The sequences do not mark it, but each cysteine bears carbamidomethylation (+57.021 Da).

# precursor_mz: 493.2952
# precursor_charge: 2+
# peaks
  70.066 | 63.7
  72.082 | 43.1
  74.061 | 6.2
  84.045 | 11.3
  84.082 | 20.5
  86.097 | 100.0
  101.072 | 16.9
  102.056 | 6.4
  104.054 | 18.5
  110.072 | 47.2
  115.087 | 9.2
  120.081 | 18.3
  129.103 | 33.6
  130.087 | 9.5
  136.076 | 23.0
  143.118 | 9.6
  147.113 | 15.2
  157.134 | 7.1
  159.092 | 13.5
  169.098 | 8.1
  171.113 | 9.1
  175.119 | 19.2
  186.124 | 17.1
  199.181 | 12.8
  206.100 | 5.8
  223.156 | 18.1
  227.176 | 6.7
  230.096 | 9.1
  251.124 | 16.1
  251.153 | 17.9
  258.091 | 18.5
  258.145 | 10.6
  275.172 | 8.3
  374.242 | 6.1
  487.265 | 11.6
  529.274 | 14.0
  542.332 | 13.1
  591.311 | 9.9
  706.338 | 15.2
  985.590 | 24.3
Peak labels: {"immonium Q-17": 84.045, "immonium K-17": 84.082, "immonium L/I": 86.097, "immonium Q": 101.072, "immonium H": 110.072, "immonium F": 120.081, "y(1)-18": 129.103, "y(1)-17": 130.087, "y(1)": 147.113, "a(2)": 223.156, "b(2)": 251.153, "int(LFL)": 374.242}
Proposed sequence: HLFLLQSK
Probability correct: 85%
Alternatives: HLFLLSQK (5%)
Mods: none
Error: +0.2 ppm
Bonds covered: 2 of 7
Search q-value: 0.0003
Protein match: Methionine--tRNA ligase (metG, A0ABY3Z3T8)
Protein's organism: Streptomyces rimosus
Order not shown by the fragments: H1-L2, F3-S7

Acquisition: Sample organism: Streptomyces rimosus subsp. rimosus. Conditions of this sample: material: cells. Digestion was done with trypsin. Source instrument: Q Exactive HF. Fragment m/z values are singly charged equivalents where a charge could be assigned, and as recorded otherwise.